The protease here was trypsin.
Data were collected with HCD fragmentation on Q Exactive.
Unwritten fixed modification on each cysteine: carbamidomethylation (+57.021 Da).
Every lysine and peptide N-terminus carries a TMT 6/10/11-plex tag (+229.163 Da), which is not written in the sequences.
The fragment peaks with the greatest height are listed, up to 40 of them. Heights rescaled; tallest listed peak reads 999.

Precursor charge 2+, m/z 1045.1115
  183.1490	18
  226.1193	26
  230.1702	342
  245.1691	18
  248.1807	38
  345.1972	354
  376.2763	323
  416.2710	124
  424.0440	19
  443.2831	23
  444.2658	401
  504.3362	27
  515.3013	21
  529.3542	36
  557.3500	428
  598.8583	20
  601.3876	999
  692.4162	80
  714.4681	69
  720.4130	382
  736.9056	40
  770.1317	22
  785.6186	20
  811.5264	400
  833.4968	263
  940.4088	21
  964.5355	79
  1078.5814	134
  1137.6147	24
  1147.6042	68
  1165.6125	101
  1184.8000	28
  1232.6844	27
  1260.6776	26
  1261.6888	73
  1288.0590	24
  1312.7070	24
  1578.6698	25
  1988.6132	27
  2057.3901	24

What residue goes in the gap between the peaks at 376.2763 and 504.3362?
They sit 128.0599 apart, and that matches glutamine (Q) (residue mass 128.0586).

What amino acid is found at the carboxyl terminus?
It is lysine (K).

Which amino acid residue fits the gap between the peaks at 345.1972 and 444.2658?
They sit 99.0686 apart, and that matches valine (V) (residue mass 99.0684).

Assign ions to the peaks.
376.2763 y1 | 504.3362 y2 | 601.3876 y3 | 714.4681 y4 | 811.5264 y5 | 345.1972 b1 | 444.2658 b2 | 557.3500 b3 | 720.4130 b4 | 833.4968 b5 | 964.5355 b6 | 1078.5814 b7 | 1165.6125 b8 | 1147.6042 b8-H2O | 1260.6776 b9-H2O | 416.2710 a2 | 529.3542 a3 | 692.4162 a4 | 1137.6147 a8 | 226.1193 int. PQ | 230.1702 cleaved tag

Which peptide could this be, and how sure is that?
DVLYLMNSIPLPQK - secure